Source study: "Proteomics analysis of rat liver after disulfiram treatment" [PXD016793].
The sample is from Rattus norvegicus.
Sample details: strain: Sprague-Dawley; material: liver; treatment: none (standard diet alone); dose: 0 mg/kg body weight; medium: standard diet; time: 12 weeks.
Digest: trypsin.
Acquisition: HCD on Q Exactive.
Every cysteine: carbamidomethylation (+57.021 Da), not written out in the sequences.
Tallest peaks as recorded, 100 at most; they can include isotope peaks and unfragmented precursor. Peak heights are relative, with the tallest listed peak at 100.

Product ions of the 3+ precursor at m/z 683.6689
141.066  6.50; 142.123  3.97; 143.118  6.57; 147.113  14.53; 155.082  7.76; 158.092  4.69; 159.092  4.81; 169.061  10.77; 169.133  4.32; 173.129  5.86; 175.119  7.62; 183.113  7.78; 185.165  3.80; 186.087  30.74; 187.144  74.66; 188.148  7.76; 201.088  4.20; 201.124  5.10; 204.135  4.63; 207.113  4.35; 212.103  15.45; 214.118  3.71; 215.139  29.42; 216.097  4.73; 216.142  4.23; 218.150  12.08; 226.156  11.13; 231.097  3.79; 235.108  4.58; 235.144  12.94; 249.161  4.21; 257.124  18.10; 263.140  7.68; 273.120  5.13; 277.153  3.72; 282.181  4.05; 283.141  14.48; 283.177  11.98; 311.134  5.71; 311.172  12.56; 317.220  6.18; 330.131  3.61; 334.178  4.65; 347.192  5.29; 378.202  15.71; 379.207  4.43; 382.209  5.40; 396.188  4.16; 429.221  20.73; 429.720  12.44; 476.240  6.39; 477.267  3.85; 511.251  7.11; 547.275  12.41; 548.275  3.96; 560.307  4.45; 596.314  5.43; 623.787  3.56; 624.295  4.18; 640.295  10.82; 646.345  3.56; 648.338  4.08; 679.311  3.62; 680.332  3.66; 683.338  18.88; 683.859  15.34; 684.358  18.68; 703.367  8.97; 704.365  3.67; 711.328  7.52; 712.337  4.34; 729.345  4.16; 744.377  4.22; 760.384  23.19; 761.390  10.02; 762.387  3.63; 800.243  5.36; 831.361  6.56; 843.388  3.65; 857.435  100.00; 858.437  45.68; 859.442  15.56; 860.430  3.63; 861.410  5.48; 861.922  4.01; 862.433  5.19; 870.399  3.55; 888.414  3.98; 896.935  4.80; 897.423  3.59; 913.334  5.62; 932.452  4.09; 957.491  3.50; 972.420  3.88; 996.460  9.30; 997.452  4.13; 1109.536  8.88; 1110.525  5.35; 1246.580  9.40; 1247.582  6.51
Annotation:
y1: 147.113
a2: 158.092
b2-NH3: 169.061
b2: 186.087
b3: 257.124
b4-NH3: 311.134
y3: 317.220
y5: 560.307
y10^2+: 623.787
y11-NH3^2+: 679.311
y12^2+: 744.377
y14^2+: 861.410
y15-NH3^2+: 888.414
y15^2+: 896.935
y16^2+: 932.452
y8: 996.460
y9: 1109.536
y10: 1246.580
y10 isotope: 1247.582
Best hit: ANAAAYLQHLCFENEGIK 99%
Calculated mass: 2047.9786 Da
Explained intensity: 16%
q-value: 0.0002
Order taken from the database: A1-N2, A5-Y6, L7-Q8, C11-E13, N14-E15, G16-I17